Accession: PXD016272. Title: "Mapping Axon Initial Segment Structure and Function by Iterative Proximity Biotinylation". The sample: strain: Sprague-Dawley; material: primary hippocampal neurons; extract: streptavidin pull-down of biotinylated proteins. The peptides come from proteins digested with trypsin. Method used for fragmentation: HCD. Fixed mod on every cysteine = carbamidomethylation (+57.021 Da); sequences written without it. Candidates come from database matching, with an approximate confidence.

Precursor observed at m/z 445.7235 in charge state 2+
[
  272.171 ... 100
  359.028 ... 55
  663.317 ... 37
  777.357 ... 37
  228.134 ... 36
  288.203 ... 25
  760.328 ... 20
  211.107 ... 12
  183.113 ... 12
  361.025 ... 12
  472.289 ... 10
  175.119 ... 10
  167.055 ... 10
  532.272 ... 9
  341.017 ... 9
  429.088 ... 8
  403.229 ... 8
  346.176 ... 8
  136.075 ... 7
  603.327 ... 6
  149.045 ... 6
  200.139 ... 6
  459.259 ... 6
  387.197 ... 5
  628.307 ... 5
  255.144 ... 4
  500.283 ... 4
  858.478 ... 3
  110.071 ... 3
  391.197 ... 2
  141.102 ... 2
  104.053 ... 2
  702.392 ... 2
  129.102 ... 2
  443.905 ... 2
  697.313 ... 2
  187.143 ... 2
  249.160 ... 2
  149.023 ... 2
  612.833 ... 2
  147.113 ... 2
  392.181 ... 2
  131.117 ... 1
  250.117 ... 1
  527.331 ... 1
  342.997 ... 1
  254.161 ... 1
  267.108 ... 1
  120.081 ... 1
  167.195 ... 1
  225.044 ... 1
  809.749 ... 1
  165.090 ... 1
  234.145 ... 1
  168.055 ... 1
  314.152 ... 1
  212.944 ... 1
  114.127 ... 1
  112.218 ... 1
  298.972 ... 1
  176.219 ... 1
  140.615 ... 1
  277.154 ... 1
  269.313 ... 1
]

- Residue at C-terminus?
  Arginine, i.e. R.

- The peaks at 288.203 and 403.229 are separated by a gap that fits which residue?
  The gap comes to 115.026. The residue that fits is aspartate (D), residue mass 115.027.

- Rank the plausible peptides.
    INMEDLR, high

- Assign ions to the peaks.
  104.053 imm(M)
175.119 y1
200.139 a2
211.107 b2-NH3
228.134 b2
288.203 y2
403.229 y3
532.272 y4
663.317 y5
760.328 y6-NH3
777.357 y6